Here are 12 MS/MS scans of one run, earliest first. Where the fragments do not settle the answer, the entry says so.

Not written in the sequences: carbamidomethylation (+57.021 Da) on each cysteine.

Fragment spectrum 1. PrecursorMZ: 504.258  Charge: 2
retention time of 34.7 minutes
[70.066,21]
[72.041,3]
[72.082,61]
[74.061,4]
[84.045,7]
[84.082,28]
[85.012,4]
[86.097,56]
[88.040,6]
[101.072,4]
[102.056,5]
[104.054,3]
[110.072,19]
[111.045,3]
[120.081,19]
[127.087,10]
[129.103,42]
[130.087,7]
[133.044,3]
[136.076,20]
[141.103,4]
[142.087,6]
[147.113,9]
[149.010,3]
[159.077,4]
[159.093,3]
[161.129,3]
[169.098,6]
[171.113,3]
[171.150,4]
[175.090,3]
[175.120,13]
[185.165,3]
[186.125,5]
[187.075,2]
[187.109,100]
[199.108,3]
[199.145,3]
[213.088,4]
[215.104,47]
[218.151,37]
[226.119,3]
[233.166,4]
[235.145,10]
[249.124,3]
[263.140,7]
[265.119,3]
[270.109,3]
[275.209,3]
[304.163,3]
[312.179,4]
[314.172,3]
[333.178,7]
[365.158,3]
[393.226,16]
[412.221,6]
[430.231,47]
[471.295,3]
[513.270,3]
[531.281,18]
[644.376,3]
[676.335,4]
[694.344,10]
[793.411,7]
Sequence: no reliable match

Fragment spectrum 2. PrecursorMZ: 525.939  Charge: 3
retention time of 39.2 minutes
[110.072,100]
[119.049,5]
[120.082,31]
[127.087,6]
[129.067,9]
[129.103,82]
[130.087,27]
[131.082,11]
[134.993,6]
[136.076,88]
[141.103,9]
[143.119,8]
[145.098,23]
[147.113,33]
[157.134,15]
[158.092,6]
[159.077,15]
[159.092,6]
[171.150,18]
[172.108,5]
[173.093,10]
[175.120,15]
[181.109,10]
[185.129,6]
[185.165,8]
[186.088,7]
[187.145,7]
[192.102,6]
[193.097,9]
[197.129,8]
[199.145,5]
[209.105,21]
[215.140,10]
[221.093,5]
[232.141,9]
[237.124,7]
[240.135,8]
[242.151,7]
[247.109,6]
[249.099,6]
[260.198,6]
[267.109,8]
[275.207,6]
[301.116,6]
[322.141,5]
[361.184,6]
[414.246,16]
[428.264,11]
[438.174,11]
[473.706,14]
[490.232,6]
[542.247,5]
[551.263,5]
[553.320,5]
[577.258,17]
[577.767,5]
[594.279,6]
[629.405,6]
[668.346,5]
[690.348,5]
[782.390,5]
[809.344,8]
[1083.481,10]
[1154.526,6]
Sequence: HANDLEEHLQQIK via the M+1 peak (confident)
Marked peaks:
| m/z | ion |
|---|---|
| 147.113 | y1 |
| 260.198 | y2 |
| 629.405 | y5 |
| 209.105 | b2 |
| 438.174 | b4 |
| 551.263 | b5 |
| 809.344 | b7 |
| 473.706 | b8 2+ |
| 594.279 | b10 2+ |
| 129.103 | y1-H2O |
| 130.087 | y1-NH3 |
| 181.109 | a2 |
| 301.116 | internal AND |
| 110.072 | imm(H) |

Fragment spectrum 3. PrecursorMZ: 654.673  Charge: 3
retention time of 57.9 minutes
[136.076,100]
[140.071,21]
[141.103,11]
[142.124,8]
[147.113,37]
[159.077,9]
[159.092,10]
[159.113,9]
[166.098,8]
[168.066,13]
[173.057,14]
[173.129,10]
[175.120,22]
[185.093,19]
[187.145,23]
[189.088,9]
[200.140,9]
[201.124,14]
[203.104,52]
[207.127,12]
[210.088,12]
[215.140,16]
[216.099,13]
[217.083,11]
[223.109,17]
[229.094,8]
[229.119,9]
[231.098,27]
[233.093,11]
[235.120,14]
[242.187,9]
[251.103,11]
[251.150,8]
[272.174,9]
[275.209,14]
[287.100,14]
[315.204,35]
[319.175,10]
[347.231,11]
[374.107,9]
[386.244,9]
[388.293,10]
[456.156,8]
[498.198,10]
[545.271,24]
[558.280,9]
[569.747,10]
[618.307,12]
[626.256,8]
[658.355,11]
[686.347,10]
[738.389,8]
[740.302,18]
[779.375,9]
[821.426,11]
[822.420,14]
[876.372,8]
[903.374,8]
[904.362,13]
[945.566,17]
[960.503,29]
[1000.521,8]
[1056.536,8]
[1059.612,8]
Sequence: TEFGYHLIYVTNHAPAK via the M+1 peak (leaning)
Marked peaks:
| m/z | ion |
|---|---|
| 147.113 | y1 |
| 315.204 | y3 |
| 386.244 | y4 |
| 319.175 | y6 2+ |
| 738.389 | y7 |
| 1000.521 | y9 |
| 231.098 | b2 |
| 200.140 | y2-H2O |
| 201.124 | y2-NH3 |
| 779.375 | b13-H2O 2+ |
| 203.104 | a2 |
| 136.076 | imm(Y) |

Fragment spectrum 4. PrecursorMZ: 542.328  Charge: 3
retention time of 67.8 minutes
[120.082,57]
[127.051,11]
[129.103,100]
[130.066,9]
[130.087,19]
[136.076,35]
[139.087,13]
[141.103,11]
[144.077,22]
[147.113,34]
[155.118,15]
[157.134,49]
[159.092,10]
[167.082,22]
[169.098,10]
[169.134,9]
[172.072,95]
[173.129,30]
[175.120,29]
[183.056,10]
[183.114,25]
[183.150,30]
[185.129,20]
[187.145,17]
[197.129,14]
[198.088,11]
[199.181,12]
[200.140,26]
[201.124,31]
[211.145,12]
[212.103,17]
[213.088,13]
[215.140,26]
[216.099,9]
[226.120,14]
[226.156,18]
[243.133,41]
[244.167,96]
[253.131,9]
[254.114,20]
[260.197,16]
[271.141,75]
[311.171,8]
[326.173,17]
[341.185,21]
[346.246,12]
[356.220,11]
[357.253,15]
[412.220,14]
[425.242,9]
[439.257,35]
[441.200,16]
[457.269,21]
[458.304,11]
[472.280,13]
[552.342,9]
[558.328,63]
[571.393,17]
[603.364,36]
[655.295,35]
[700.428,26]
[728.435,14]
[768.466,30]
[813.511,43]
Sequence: ALQSIIEVPIPDKAK via the M+3 peak (leaning)
Marked peaks:
| m/z | ion |
|---|---|
| 147.113 | y1 |
| 346.246 | y3 |
| 558.328 | y5 |
| 768.466 | y7 |
| 185.129 | b2 |
| 129.103 | y1-H2O |
| 130.087 | y1-NH3 |
| 200.140 | y2-H2O |
| 201.124 | y2-NH3 |
| 603.364 | y11-NH3 2+ |
| 157.134 | a2 |

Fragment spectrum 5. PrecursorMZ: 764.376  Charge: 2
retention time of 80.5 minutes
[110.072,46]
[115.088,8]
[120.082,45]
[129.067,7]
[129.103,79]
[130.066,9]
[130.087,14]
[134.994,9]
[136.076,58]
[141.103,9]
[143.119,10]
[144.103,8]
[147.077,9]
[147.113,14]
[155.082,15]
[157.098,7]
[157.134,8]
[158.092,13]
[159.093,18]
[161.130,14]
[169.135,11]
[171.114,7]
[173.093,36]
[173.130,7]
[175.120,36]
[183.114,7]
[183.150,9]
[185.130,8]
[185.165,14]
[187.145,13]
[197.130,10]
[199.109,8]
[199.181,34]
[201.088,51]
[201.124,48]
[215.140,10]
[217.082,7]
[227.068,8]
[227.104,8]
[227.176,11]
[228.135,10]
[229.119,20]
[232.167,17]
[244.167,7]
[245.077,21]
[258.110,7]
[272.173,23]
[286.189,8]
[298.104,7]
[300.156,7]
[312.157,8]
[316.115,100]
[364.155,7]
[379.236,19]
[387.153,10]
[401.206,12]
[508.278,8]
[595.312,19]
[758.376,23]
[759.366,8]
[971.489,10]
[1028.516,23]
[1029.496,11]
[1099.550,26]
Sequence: unassigned

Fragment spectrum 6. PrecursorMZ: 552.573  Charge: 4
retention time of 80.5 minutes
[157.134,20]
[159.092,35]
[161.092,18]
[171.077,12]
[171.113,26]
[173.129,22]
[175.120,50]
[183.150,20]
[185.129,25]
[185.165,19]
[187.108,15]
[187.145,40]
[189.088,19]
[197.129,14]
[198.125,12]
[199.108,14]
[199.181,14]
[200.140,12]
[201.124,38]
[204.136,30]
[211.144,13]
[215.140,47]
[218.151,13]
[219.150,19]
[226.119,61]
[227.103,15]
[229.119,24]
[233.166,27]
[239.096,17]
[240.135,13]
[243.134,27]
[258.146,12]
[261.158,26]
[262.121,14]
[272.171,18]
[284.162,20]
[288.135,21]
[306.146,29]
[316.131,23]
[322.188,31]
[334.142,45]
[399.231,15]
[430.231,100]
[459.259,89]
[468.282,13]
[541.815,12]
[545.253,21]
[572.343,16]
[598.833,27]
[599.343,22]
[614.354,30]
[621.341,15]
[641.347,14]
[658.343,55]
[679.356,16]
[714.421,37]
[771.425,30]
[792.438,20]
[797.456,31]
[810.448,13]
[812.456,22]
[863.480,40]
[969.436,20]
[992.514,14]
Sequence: KLFPHQIAFNVLPQIPQSK via the M+2 peak (leaning)
Marked peaks:
| m/z | ion |
|---|---|
| 459.259 | y4 |
| 572.343 | y5 |
| 797.456 | y7 |
| 399.231 | y7 2+ |
| 468.282 | b8 2+ |
| 541.815 | b9 2+ |
| 598.833 | b10 2+ |

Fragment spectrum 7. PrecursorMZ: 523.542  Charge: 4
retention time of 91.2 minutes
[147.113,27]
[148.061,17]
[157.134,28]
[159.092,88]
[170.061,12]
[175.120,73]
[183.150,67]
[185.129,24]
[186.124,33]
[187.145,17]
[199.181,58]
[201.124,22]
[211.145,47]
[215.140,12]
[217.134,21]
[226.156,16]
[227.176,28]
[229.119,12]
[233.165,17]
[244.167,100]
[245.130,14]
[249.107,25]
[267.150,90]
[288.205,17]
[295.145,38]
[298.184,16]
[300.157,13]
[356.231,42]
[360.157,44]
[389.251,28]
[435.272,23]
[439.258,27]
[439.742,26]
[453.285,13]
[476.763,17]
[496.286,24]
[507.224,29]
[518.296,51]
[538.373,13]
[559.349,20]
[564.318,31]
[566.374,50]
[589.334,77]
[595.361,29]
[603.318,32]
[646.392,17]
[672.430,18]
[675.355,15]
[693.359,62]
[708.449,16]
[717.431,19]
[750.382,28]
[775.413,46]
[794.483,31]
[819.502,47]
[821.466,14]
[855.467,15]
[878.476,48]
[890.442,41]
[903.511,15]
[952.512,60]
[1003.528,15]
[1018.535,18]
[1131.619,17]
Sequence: FPIRVELEDLGKEEFLR via the M+1 peak (confident)
Marked peaks:
| m/z | ion |
|---|---|
| 175.120 | y1 |
| 288.205 | y2 |
| 435.272 | y3 |
| 564.318 | y4 |
| 693.359 | y5 |
| 878.476 | y7 |
| 439.742 | y7 2+ |
| 496.286 | y8 2+ |
| 245.130 | b2 |
| 675.355 | y5-H2O |
| 217.134 | a2 |
| 595.361 | internal PIRVE |

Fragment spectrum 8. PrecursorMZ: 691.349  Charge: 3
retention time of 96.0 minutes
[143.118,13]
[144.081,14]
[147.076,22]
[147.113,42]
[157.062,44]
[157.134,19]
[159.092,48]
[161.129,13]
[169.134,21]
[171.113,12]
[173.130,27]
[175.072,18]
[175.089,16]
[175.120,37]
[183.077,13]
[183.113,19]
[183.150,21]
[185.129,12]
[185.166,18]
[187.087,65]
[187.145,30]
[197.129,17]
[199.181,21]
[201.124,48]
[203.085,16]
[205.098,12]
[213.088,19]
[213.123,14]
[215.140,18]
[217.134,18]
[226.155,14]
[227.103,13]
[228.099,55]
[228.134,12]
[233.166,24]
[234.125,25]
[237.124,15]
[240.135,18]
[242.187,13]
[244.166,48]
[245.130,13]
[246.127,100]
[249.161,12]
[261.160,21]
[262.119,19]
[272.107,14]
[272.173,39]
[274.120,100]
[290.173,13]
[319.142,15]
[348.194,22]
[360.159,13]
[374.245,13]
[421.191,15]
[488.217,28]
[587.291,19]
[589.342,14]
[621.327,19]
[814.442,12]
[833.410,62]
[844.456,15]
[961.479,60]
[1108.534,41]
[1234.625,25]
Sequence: SSAMSLFICLKPDMETLK via the M+1 peak (leaning)
Marked peaks:
| m/z | ion |
|---|---|
| 147.113 | y1 |
| 621.327 | y5 |
| 833.410 | y7 |
| 1234.625 | y10 |
| 175.072 | b2 |
| 242.187 | y2-H2O |
| 157.062 | b2-H2O |
| 228.099 | b3-H2O |
| 147.076 | a2 |

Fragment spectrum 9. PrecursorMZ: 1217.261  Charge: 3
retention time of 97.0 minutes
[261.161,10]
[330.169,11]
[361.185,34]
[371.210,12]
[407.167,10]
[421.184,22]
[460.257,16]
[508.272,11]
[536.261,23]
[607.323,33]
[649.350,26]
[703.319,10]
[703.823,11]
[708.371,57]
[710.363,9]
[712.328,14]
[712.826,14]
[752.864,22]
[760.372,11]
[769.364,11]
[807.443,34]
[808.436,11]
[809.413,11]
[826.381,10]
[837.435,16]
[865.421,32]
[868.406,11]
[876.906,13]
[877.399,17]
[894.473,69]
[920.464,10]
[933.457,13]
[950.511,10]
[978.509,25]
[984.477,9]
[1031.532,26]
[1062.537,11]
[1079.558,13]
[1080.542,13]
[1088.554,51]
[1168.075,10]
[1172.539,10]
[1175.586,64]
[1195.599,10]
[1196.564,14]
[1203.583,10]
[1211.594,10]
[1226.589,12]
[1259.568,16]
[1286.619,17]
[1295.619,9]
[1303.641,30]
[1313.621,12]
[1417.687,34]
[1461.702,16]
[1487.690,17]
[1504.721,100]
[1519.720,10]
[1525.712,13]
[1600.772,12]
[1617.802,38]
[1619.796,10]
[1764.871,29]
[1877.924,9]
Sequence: TDLPGPFHITM[Oxidation]SPDGSTLFISNQSGHSVTFVDAR via the M+2 peak (confident)
Marked peaks:
| m/z | ion |
|---|---|
| 361.185 | y3 |
| 460.257 | y4 |
| 607.323 | y5 |
| 708.371 | y6 |
| 807.443 | y7 |
| 894.473 | y8 |
| 1031.532 | y9 |
| 1088.554 | y10 |
| 1175.586 | y11 |
| 1303.641 | y12 |
| 1417.687 | y13 |
| 1504.721 | y14 |
| 752.864 | y14 2+ |
| 1617.802 | y15 |
| 809.413 | y15 2+ |
| 1764.871 | y16 |
| 1168.075 | y22 2+ |
| 1211.594 | y23 2+ |
| 330.169 | b3 |
| 865.421 | b8 |
| 978.509 | b9 |
| 1079.558 | b10 |
| 1226.589 | b11 |
| 1313.621 | b12 |
| 1525.712 | b14 |
| 536.261 | y10-NH3 2+ |
| 1286.619 | y12-NH3 |
| 1487.690 | y14-NH3 |
| 1600.772 | y15-NH3 |
| 1295.619 | b12-H2O |
| 826.381 | b16-H2O 2+ |
| 876.906 | b17-H2O 2+ |
| 1461.702 | b28-H2O 2+ |
| 837.435 | a8 |
| 950.511 | a9 |
| 261.161 | internal LF |
| 649.350 | internal PGPFHI |

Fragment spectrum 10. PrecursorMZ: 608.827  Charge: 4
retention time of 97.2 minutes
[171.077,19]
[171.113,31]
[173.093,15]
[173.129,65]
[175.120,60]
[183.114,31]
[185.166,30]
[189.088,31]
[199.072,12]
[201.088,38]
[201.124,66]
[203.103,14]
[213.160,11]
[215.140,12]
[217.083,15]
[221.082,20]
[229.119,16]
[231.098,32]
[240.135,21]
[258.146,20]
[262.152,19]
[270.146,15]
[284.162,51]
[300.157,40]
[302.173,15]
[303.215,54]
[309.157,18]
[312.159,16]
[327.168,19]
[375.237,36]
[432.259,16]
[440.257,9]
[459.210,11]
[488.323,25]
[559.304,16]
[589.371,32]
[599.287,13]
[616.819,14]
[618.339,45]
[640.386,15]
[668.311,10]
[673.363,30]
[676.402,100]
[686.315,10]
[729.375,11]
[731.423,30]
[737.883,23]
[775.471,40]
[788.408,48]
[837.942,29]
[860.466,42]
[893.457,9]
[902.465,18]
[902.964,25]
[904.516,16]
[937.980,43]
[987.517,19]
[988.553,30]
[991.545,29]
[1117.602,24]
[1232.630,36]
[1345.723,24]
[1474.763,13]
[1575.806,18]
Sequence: GVTSIVAEVTELDEKEIWEKR via the M+1 peak (confident)
Marked peaks:
| m/z | ion |
|---|---|
| 175.120 | y1 |
| 303.215 | y2 |
| 432.259 | y3 |
| 618.339 | y4 |
| 731.423 | y5 |
| 860.466 | y6 |
| 988.553 | y7 |
| 1117.602 | y8 |
| 559.304 | y8 2+ |
| 1232.630 | y9 |
| 616.819 | y9 2+ |
| 1345.723 | y10 |
| 673.363 | y10 2+ |
| 1474.763 | y11 |
| 737.883 | y11 2+ |
| 1575.806 | y12 |
| 788.408 | y12 2+ |
| 837.942 | y13 2+ |
| 902.465 | y14 2+ |
| 937.980 | y15 2+ |
| 987.517 | y16 2+ |
| 258.146 | b3 |
| 729.375 | y11-NH3 2+ |
| 893.457 | y14-H2O 2+ |
| 240.135 | b3-H2O |
| 327.168 | b4-H2O |
| 440.257 | b5-H2O |
| 171.077 | internal TS-H2O |
| 171.113 | internal VA |
| 173.093 | internal AE-CO |
| 173.129 | internal VT-CO |
| 183.114 | internal VT-H2O |
| 185.166 | internal IV-CO |
| 189.088 | internal TS |
| 201.088 | internal AE |
| 201.124 | internal VT |
| 203.103 | internal TE-CO |
| 213.160 | internal IV |
| 229.119 | internal EV |
| 231.098 | internal TE |
| 284.162 | internal TSI-H2O |
| 300.157 | internal VAE |
| 302.173 | internal TSI |
| 459.210 | internal EVTE |
| 902.964 | y14 2+ isotope |

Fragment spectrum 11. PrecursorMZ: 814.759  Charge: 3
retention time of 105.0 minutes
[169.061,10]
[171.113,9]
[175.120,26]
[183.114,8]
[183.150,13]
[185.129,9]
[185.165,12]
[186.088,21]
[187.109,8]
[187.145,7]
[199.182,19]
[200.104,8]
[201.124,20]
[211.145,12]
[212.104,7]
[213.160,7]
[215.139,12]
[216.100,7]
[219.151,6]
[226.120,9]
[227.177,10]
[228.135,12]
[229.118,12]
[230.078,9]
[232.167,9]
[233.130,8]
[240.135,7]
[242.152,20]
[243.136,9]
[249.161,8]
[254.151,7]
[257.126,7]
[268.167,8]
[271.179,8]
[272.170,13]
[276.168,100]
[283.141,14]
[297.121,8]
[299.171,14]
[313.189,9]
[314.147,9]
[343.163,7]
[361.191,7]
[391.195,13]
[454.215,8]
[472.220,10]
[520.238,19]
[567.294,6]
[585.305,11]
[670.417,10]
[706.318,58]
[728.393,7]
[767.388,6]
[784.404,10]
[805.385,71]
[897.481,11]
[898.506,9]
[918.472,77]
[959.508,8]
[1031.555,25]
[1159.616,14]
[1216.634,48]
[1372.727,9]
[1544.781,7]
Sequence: GQQSAIQAIGDGVGGAIIVWEDTR via the M+1 peak (confident)
Marked peaks:
| m/z | ion |
|---|---|
| 175.120 | y1 |
| 276.168 | y2 |
| 391.195 | y3 |
| 520.238 | y4 |
| 706.318 | y5 |
| 805.385 | y6 |
| 918.472 | y7 |
| 1031.555 | y8 |
| 1159.616 | y10 |
| 1216.634 | y11 |
| 1372.727 | y13 |
| 1544.781 | y15 |
| 186.088 | b2 |
| 314.147 | b3 |
| 472.220 | b5 |
| 585.305 | b6 |
| 784.404 | b8 |
| 897.481 | b9 |
| 169.061 | b2-NH3 |
| 297.121 | b3-NH3 |
| 567.294 | b6-H2O |
| 171.113 | internal IG |
| 185.129 | internal AI |
| 185.165 | internal IV-CO |
| 199.182 | internal II-CO |
| 200.104 | internal QA |
| 213.160 | internal IV |
| 216.100 | internal QS |
| 227.177 | internal II |
| 230.078 | internal GDG |
| 242.152 | internal IQ |
| 257.126 | internal QQ |
| 299.171 | internal GGAI |
| 313.189 | internal AIQ |
| 343.163 | internal IGDG |

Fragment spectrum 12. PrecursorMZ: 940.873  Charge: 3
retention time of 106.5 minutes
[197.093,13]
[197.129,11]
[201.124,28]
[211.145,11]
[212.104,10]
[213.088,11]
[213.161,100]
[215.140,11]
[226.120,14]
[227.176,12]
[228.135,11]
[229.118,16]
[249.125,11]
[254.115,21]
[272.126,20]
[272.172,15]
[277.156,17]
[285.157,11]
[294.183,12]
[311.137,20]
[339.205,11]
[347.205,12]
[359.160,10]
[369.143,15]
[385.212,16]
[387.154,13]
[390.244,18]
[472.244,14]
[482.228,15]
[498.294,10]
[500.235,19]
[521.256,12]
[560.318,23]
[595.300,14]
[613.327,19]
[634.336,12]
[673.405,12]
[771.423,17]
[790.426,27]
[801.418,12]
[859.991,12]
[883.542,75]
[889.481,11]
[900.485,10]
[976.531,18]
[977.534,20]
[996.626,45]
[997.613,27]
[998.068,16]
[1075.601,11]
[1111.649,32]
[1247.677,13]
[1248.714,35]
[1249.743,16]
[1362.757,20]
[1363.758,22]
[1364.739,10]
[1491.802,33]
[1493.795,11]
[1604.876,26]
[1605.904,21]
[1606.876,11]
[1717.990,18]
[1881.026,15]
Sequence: LVLDN[Deamidated]GVILYLLENHDLPIINVTAR via the M+2 peak (leaning); alternatively LVLDNGVILYLLENHDLPIINVTAR via the M+3 peak (doubtful)
Marked peaks (top candidate):
| m/z | ion |
|---|---|
| 347.205 | y3 |
| 560.318 | y5 |
| 673.405 | y6 |
| 883.542 | y8 |
| 996.626 | y9 |
| 1111.649 | y10 |
| 1248.714 | y11 |
| 1362.757 | y12 |
| 1491.802 | y13 |
| 1604.876 | y14 |
| 1881.026 | y16 |
| 213.161 | b2 |
| 613.327 | b6 |
| 272.126 | internal N[Deamidated]GV |
| 385.212 | internal N[Deamidated]GVI |
| 387.154 | internal DN[Deamidated]GV |
| 390.244 | internal ILY |
| 1363.758 | y12 isotope |

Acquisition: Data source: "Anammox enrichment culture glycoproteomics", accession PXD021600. Species listed for the study: Candidatus Kuenenia stuttgartensis and Candidatus Brocadia sapporoensis. Sample details: material: enrichment culture biomass. The enzyme used for digestion was trypsin. Mass spectrometer Q Exactive, fragmentation HCD.